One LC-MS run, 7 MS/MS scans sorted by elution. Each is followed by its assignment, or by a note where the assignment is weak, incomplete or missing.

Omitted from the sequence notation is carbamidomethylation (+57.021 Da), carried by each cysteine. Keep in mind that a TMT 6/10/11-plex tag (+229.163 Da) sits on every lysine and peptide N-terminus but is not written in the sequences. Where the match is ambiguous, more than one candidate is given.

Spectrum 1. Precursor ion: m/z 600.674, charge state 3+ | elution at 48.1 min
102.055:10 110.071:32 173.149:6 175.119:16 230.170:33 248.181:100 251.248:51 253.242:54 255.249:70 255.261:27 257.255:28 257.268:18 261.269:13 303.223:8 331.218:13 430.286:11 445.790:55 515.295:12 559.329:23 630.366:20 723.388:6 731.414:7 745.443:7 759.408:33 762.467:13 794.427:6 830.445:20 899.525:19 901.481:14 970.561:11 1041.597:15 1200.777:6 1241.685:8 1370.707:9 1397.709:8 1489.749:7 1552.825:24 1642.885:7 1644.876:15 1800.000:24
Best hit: IQ[+0.9840]THPYISAEVRR
Certainty: outside chance, 25%
Competing matches: IQTHPYISAEVRR via the M+1 peak (outside chance, 10%)
Fragment matches (first sequence): 102.06 (imm. E) | 110.07 (imm. H) | 175.12 (y_1) | 230.17 (intact tag) | 331.22 (y_2) | 430.29 (y_3) | 559.33 (y_4) | 630.37 (y_5) | 1370.71 (b_10) | 1800.00 (precursor)

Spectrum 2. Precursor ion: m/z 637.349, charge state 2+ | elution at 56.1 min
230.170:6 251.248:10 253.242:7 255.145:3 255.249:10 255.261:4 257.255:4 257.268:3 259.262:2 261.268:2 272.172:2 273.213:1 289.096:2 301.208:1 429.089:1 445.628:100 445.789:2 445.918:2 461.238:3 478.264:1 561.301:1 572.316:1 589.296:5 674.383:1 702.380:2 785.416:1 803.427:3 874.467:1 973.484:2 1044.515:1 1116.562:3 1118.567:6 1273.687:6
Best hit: ACQLTAQPR
Certainty: probable, 90%
Competing matches: none in contention
Taxon: Cyprinodon variegatus
Fragment matches: 230.17 (intact tag) | 255.15 (y_2-NH3) | 272.17 (y_2) | 273.21 (a_1) | 301.21 (b_1) | 461.24 (b_2) | 561.30 (a_3) | 572.32 (y_5) | 589.30 (b_3) | 674.38 (a_4) | 702.38 (b_4) | 785.42 (b_5-H2O) | 803.43 (b_5) | 874.47 (b_6) | 973.48 (y_8) | 1273.69 (precursor)

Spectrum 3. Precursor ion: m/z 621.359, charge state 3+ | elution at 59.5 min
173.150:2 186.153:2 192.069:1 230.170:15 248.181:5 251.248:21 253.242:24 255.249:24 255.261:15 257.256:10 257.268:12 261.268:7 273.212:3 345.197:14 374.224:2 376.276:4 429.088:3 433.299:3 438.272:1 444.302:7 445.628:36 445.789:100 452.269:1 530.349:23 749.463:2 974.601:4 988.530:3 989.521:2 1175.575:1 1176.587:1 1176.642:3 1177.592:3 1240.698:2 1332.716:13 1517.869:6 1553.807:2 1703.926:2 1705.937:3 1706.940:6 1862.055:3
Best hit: N[+0.9840]GKGSVTNDPGK
Certainty: favoured, 70%
Competing matches: none in contention
Fragment matches: 230.17 (intact tag) | 345.20 (b_1) | 374.22 (a_2) | 376.28 (y_1) | 433.30 (y_2) | 452.27 (b_5^2) | 530.35 (y_3) | 1332.72 (b_9) | 1517.87 (y_11) | 1862.06 (precursor)

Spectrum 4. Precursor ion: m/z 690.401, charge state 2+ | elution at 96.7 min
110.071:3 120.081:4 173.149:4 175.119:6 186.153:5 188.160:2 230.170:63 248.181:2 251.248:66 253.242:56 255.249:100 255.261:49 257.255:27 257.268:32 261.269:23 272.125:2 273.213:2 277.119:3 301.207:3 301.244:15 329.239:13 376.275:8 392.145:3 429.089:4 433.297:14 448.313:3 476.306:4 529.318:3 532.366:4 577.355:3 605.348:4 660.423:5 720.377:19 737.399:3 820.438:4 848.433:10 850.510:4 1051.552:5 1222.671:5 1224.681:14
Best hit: VFEDQVGK
Certainty: secure, 99%
Competing matches: none in contention
Taxon: Cyprinodon variegatus
Fragment matches: 120.08 (imm. F) | 230.17 (intact tag) | 301.24 (a_1) | 329.24 (b_1) | 376.28 (y_1) | 433.30 (y_2) | 448.31 (a_2) | 476.31 (b_2) | 532.37 (y_3) | 577.36 (a_3) | 605.35 (b_3) | 660.42 (y_4) | 720.38 (b_4) | 820.44 (a_5) | 848.43 (b_5) | 1051.55 (y_7)

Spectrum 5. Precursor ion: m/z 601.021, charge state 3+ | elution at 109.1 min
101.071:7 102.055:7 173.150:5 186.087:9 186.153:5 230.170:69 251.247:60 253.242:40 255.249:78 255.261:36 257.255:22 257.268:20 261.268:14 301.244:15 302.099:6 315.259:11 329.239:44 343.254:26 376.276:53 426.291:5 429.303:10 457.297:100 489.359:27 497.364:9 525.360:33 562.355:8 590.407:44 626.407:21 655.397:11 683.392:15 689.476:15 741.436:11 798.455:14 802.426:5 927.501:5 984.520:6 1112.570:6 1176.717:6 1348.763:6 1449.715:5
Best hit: VPVTN[+0.9840]GEGQVTLK
Certainty: secure, 99%
Competing matches: none in contention
Taxon: Cyprinodon variegatus
Fragment matches: 101.07 (imm. Q) | 102.06 (imm. E) | 230.17 (intact tag) | 301.24 (a_1) | 302.10 (internal N[+0.9840]GE) | 329.24 (b_1) | 376.28 (y_1) | 426.29 (b_2) | 489.36 (y_2) | 497.36 (a_3) | 525.36 (b_3) | 590.41 (y_3) | 626.41 (b_4) | 689.48 (y_4) | 741.44 (b_5) | 798.46 (b_6) | 927.50 (b_7) | 984.52 (b_8) | 1112.57 (b_9)

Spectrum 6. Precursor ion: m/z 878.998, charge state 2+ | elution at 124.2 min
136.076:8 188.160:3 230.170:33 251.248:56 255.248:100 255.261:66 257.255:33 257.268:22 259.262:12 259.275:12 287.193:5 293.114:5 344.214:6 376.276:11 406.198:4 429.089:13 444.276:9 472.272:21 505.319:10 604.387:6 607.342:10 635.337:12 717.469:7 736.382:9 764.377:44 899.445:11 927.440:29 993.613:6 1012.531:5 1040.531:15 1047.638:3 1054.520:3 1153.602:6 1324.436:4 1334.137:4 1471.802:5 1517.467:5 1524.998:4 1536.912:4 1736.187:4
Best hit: GGQYEYILVEK
Certainty: secure, 99%
Competing matches: none in contention
Taxon: Cyprinodon variegatus
Fragment matches: 136.08 (imm. Y) | 230.17 (intact tag) | 287.19 (b_1) | 344.21 (b_2) | 376.28 (y_1) | 406.20 (internal EYI) | 444.28 (a_3) | 472.27 (b_3) | 505.32 (y_2) | 604.39 (y_3) | 607.34 (a_4) | 635.34 (b_4) | 717.47 (y_4) | 736.38 (a_5) | 764.38 (b_5) | 899.45 (a_6) | 927.44 (b_6) | 993.61 (y_6) | 1012.53 (a_7) | 1040.53 (b_7) | 1153.60 (b_8)

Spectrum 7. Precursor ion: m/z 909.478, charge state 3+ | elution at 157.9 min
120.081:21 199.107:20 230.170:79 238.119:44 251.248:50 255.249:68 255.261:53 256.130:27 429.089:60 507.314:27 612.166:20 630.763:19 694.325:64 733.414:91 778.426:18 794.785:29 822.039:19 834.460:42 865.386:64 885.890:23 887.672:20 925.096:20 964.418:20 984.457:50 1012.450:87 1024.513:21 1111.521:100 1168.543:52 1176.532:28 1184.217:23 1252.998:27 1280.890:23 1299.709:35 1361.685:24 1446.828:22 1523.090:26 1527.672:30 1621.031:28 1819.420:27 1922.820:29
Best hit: GYEN[+0.9840]GNFVGPTIISNVTPEMK
Certainty: probable, 85%
Competing matches: none in contention
Taxon: Cyprinodon variegatus
Fragment matches: 120.08 (imm. F) | 230.17 (intact tag) | 238.12 (internal GPT-H2O) | 256.13 (internal GPT) | 507.31 (y_2) | 694.33 (b_4) | 733.41 (y_4) | 834.46 (y_5) | 865.39 (b_6) | 984.46 (a_7) | 1012.45 (b_7) | 1111.52 (b_8) | 1168.54 (b_9)

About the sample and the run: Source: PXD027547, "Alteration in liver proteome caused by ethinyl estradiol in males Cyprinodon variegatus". The sample material stems from Cyprinodon variegatus. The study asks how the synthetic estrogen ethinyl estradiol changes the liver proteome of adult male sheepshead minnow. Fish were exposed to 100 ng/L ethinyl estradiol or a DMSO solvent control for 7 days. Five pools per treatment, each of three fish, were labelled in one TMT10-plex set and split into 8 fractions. The sample: run type: fraction series; material: liver; sex: male; TMT mix: 5 ethinyl estradiol 100 ng/L pools and 5 solvent control (DMSO) pools; time: 7 days exposure. enzyme=trypsin. The instrument was LTQ Orbitrap Elite.